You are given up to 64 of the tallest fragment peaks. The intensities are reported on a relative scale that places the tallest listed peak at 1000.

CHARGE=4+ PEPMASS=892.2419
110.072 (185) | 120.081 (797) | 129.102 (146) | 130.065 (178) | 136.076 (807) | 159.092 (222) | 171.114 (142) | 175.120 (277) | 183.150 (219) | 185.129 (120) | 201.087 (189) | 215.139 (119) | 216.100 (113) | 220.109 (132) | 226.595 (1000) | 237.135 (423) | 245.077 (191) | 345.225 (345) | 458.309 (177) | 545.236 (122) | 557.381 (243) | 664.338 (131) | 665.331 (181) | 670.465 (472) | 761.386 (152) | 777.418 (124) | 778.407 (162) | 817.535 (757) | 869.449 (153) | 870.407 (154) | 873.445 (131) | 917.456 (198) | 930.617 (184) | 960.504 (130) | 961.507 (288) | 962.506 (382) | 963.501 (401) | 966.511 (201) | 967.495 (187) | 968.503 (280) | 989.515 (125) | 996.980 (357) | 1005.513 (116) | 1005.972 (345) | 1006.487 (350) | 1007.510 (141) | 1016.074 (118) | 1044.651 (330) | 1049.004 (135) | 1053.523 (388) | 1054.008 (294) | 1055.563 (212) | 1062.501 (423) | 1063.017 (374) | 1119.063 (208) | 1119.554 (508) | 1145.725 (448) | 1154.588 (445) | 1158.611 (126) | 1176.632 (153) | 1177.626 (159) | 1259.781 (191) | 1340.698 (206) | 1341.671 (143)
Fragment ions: 175.120 -> y1 +R, 345.225 -> y3 +GL, 458.309 -> y4 +L, 557.381 -> y5 +V, 670.465 -> y6 +I, 817.535 -> y7 +F, 930.617 -> y8 +L, 1044.651 -> y9 +N, 1145.725 -> y10 +T, 237.135 -> b2 +VH, 1005.972 -> b19++, 1062.501 -> b20++ +L, 1119.063 -> b21++ +L, 1154.588 -> b22++ +A, 220.109 -> b4-H2O++, 996.980 -> b19-H2O++, 1053.523 -> b20-H2O++, 1054.008 -> b20-NH3++, 171.114 -> internal-LG, 185.129 -> internal-LA, 201.087 -> internal-AE, 215.139 -> internal-LT, 216.100 -> internal-TN, 110.072 -> immonium H, 120.081 -> immonium F, 136.076 -> immonium Y, 159.092 -> immonium W
Interpretation: VHYGTSLSNVDWLHGGAESLLALTNLFIVLGLR [90%]
Mods: none
Chemical formula: C164H257N43O46
Error: +8.2 ppm
Intensity explained: 52%
Cleavages seen: 14 of 32
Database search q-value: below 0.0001
Order not fixed by the main ion series: V1-H2, Y3-S19, G31-L32

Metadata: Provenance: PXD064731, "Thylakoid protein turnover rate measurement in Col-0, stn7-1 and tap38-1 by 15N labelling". This sample is of Arabidopsis thaliana origin. Sample details: strain: Col-0; genotype: wild type; treatment: 15N metabolic labelling. The digesting enzyme was trypsin. These are HCD spectra acquired on Orbitrap Exploris 240.